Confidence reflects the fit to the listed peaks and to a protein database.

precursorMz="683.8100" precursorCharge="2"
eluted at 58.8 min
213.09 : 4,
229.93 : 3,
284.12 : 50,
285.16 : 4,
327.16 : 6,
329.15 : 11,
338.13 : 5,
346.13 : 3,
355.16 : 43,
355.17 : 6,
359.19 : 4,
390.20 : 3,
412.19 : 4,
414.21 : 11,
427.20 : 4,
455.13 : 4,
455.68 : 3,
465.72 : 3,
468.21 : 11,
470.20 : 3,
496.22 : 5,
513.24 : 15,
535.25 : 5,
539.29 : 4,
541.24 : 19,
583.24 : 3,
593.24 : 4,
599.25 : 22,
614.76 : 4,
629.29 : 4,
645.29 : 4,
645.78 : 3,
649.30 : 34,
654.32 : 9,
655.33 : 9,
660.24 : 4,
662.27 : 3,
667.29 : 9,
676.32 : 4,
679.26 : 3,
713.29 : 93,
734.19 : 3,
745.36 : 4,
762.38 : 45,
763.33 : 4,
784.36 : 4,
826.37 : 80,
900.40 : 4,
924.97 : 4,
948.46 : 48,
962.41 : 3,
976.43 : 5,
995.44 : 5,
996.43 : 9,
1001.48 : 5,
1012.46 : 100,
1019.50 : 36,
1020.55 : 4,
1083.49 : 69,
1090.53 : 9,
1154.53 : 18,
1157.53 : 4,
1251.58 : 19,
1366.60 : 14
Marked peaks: b3 at 284.12; b4 at 355.16; WLN internal at 414.21; y4 at 468.21; a5 at 513.24; y5-CH4SO at 535.25; b5 at 541.24; y5 at 599.25; y6-CH4SO at 649.30; b6 at 654.32; y6 at 713.29; y7-CH4SO at 762.38; y7 at 826.37; y8-CH4SO at 948.46; y8-NH3 at 995.44; y8 at 1012.46; y9-CH4SO at 1019.50; y9 at 1083.49; y10-CH4SO at 1090.53; y10 at 1154.53; y11 at 1251.58; precursor at 1366.60
Top candidate: DPAAWLNMM[Oxidation]SSK
Certainty: very likely
Competing matches: n/a
Modifications: oxidation on M9
Formula: C58H91N15O19S2
Mass error: -0.2 ppm
Explained intensity: 80%
Bond coverage: 8 of 11
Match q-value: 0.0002
Precursor neutral mass: 1365.605 Da

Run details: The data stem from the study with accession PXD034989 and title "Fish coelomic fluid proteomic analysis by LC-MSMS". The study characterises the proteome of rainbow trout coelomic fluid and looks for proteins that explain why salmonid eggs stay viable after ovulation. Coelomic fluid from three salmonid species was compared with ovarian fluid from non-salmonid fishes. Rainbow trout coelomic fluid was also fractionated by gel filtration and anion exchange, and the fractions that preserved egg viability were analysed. Enzyme: trypsin. The spectra were recorded on timsTOF Pro.